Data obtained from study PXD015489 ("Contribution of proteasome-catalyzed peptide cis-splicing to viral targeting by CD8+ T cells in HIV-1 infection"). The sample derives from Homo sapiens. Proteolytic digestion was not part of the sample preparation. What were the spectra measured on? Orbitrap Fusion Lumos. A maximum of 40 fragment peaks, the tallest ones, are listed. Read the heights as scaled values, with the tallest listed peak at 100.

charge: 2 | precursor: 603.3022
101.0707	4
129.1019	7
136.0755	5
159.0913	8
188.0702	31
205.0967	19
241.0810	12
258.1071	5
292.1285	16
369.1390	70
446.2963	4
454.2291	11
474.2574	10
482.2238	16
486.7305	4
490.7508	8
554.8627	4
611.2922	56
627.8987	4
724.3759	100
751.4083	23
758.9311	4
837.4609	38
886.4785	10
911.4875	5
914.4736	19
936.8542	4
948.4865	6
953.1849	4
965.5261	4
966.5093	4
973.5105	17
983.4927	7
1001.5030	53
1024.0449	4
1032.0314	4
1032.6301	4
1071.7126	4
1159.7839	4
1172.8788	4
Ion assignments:
y1 +W: 205.0967
y2 +S: 292.1285
y4 +RY: 611.2922
y5 +L: 724.3759
y6 +I: 837.4609
y7 +Q: 965.5261
b2 +(-17.03)-QE: 241.0810
b3 +Q: 369.1390
b4 +I: 482.2238
b6 +LR: 751.4083
b7 +Y: 914.4736
b8 +S: 1001.5030
y7-NH3: 948.4865
y7-H2O^2: 474.2574
b8-H2O: 983.4927
a4: 454.2291
a7: 886.4785
a8: 973.5105
int(EQ): 258.1071
Imm-Q: 101.0707
Imm-Y: 136.0755
Imm-W: 159.0913
Matches:
1. (-17.03)-QEQILRYSW - 0.99
Modifications: cyclisation to pyroglutamate on the N-terminus
Molecular formula: C56H80N14O16
Share of listed intensity explained: 83%
Protein match: Programmed cell death protein 2-like (PDCD2L, Q9BRP1)
Residues: 261-269
Precursor neutral mass: 1204.590 Da
Stretches of unproven order: Q1-E2